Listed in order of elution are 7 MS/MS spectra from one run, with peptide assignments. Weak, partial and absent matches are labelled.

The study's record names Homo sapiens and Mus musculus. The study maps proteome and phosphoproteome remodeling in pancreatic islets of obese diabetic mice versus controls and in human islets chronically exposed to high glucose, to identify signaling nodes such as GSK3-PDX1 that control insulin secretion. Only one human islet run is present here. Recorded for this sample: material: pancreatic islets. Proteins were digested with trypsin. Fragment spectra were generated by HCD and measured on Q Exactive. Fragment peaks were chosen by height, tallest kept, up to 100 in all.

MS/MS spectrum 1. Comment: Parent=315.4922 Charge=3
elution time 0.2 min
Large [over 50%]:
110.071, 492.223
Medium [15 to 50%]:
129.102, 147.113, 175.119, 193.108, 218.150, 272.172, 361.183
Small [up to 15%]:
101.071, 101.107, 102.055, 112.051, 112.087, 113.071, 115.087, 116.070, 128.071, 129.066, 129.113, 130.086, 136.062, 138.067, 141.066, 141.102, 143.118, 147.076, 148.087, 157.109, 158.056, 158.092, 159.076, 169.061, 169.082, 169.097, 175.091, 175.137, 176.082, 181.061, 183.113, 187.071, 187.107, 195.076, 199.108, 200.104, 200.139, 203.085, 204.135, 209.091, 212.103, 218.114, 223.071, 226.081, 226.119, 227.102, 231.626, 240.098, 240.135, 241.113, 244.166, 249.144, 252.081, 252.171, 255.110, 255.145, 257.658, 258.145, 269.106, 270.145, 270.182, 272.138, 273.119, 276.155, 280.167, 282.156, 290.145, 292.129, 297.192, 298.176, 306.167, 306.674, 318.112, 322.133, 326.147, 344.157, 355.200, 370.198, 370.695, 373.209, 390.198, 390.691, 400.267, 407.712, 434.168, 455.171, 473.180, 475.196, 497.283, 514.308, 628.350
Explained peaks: y1 (175.119); y2 (272.172); y3 (400.267); y4 (514.308); y4(2+) (257.658); y5 (628.350); y7(2+) (407.712); b2 (187.071); y1-18 (157.109); y1-17 (158.092); y2-17 (255.145); y4-17 (497.283); y4-17(2+) (249.144); y5-17(2+) (306.167); y6-18(2+) (370.198); b2-18 (169.061); a1 (102.055); a2 (159.076); immonium K (101.107); immonium R-17 (112.087); immonium R (129.113)
Peptide: EGENNKPR selected as M+1
Match confidence: 98%

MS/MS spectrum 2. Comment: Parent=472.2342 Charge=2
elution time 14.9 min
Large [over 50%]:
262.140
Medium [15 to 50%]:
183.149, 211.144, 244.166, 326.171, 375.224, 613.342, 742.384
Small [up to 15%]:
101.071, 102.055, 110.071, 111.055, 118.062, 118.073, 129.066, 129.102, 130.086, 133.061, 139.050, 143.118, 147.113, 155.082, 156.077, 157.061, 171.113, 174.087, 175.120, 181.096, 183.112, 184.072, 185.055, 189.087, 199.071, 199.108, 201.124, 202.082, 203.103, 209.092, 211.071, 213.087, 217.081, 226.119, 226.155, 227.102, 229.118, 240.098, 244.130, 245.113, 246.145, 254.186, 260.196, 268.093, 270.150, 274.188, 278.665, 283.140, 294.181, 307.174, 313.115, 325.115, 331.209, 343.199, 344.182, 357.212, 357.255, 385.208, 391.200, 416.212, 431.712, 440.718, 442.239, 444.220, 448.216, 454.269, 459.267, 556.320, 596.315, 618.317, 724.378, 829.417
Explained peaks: y1 (175.120); y2 (274.188); y3 (331.209); y4 (459.267); y5 (556.320); y5(2+) (278.665); y6 (613.342); y6(2+) (307.174); y7 (742.384); y8 (829.417); b2 (202.082); y4-17 (442.239); y5-17(2+) (270.150); y6-17 (596.315); y7-18 (724.378); b2-18 (184.072); b3-18 (313.115); a2 (174.087); immonium Q (101.071); immonium E (102.055)
Peptide: (+57.02)-GSEGPQGVR
Match confidence: 85%
Alternative assignments: anything else (15%)

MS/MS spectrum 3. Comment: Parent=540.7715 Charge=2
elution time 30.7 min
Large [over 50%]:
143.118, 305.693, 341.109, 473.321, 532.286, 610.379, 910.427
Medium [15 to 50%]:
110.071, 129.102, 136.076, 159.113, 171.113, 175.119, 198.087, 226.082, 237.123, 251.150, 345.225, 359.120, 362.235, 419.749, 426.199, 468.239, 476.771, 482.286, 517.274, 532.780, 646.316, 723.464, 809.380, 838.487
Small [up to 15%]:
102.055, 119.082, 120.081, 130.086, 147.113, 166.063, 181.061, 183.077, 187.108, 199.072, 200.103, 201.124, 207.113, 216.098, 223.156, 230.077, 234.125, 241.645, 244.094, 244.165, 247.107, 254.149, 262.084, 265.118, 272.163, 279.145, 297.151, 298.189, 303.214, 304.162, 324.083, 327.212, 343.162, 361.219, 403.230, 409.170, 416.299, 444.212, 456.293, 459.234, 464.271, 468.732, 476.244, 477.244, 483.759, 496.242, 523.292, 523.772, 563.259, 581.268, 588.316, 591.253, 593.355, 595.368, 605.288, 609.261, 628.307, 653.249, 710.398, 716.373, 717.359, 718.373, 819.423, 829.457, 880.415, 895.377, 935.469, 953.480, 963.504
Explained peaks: y1 (175.119); y3 (361.219); y7 (809.380); y8 (910.427); b2 (171.113); b3 (272.163); b6 (605.288); b3-18 (254.149); a2 (143.118); a3 (244.165); immonium E (102.055); immonium F (120.081)
Peptide: GITGFEDSVR
Match confidence: 80%
Alternative assignments: anything else (20%)

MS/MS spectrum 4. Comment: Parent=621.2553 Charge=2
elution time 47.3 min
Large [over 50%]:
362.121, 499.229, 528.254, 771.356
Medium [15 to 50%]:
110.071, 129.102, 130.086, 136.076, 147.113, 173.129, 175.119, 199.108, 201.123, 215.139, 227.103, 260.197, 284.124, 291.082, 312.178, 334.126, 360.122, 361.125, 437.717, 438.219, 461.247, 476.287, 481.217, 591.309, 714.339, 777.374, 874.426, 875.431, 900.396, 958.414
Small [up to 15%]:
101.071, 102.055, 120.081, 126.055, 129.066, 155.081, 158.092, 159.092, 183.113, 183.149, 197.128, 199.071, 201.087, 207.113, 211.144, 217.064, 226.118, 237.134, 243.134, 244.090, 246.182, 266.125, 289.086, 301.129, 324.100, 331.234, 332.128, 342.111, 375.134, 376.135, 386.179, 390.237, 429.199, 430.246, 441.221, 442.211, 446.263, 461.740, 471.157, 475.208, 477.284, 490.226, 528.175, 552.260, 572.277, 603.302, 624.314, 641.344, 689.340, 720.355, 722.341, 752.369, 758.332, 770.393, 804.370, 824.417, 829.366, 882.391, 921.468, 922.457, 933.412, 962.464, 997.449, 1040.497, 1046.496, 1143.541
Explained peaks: y1 (175.119); y2 (312.178); y3 (441.221); y4 (528.254); y5 (714.339); y6 (771.356); y6(2+) (386.179); y7 (900.396); y8 (997.449); y8(2+) (499.229); b3 (342.111); b4 (471.157); b5 (528.175); y1-17 (158.092); y7-18 (882.391); y8-18(2+) (490.226); b3-18 (324.100); a2 (217.064); int. PEG (284.124); immonium E (102.055); immonium H (110.071); immonium W (159.092)
Peptide: C(+39.99)TPEGWSEHR
Match confidence: 75%
Alternative assignments: anything else (25%)

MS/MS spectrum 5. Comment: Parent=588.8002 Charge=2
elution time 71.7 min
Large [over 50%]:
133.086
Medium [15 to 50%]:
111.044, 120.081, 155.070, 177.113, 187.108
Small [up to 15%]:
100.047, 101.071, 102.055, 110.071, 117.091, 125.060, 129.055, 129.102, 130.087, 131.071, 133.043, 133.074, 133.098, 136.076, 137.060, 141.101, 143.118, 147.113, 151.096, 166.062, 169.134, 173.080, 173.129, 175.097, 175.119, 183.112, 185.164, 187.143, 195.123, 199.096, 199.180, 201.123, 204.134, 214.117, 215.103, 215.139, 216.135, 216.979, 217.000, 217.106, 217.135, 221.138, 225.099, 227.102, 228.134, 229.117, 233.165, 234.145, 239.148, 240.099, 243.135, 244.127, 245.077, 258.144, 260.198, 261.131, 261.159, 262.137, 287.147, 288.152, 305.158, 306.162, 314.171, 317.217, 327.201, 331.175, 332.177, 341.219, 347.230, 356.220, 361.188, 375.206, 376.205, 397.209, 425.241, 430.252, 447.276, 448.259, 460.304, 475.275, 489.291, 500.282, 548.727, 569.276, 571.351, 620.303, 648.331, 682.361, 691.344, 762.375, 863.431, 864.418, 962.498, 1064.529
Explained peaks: y1 (147.113); y2 (260.198); y3 (448.259); y5 (620.303); y6 (691.344); y7 (762.375); y8 (863.431); y9 (962.498); b2 (215.103); b3 (314.171); y1-18 (129.102); y1-17 (130.087); b4-18 (397.209); a2 (187.108)
Peptide: DVVTAAGDM(+57.02)LK
Match confidence: 40%
Alternative assignments: anything else (60%)

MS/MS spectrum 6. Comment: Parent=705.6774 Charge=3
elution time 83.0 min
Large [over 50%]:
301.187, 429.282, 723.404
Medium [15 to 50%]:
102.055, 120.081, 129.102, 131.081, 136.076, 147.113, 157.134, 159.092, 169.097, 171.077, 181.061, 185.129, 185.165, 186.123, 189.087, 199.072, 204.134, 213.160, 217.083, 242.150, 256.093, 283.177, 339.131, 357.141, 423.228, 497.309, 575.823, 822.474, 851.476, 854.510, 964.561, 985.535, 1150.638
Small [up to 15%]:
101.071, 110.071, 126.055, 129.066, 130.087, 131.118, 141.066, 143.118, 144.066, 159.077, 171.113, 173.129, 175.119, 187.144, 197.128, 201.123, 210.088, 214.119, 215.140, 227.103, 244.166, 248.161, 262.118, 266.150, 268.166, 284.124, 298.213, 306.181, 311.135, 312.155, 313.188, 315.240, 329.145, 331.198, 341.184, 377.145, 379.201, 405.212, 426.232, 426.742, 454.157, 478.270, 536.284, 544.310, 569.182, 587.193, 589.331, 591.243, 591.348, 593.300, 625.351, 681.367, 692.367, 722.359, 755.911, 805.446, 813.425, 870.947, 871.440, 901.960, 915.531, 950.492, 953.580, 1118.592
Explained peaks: y1 (147.113); y3 (429.282); y4 (544.310); y5 (681.367); y5(2+) (341.184); y7 (851.476); y8 (964.561); y9 (1150.638); y9(2+) (575.823); y10(2+) (625.351); y12(2+) (755.911); y13(2+) (813.425); y14(2+) (870.947); b2 (217.083); y1-18 (129.102); y1-17 (130.087); b2-18 (199.072); b3-18 (256.093); b4-18 (357.141); b6-18 (587.193); a1 (102.055); a2 (189.087); int. DFN (377.145); immonium H (110.071); immonium F (120.081); immonium W (159.092)
Peptide: ESGTDDFNVWIGLHDPK(+57.02)K
Match confidence: 70%
Alternative assignments: anything else (30%)

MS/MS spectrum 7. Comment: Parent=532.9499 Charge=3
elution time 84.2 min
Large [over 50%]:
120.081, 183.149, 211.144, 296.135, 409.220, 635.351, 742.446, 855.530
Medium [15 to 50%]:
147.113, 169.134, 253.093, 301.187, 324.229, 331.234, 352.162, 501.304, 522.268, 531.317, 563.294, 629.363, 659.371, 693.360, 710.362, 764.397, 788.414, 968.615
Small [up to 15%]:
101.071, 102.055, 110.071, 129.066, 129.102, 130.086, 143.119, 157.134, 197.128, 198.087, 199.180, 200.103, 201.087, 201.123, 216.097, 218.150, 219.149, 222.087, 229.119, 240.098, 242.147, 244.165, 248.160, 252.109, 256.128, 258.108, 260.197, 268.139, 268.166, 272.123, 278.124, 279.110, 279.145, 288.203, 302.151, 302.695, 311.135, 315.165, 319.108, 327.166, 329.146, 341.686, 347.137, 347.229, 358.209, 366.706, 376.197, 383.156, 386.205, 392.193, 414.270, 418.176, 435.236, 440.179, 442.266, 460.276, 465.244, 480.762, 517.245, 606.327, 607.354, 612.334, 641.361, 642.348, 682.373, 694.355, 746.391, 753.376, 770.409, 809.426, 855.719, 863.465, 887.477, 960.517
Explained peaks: y1 (147.113); y2 (260.197); y3 (331.234); y4 (460.276); y5 (531.317); y6 (659.371); y7 (788.414); y8 (887.477); b2 (296.135); b3 (409.220); b5 (563.294); b6 (710.362); b7 (809.426); y1-18 (129.102); y1-17 (130.086); y4-18 (442.266); y6-18 (641.361); y6-17 (642.348); y7-18 (770.409); y8-18(2+) (435.236); b2-18 (278.124); a2 (268.139); int. LPG (268.166); int. AEA (272.123); int. PGF (302.151); int. EQA-18 (311.135); int. EQA (329.146); immonium Q (101.071); immonium E (102.055); immonium H (110.071); immonium F (120.081)
Peptide: TH(+57.02)LPGFVEQAEALK
Match confidence: 40%
Alternative assignments: (+57.02)-THLPGFVEQAEALK (35%); anything else (25%)
These differ only in where the modification sits.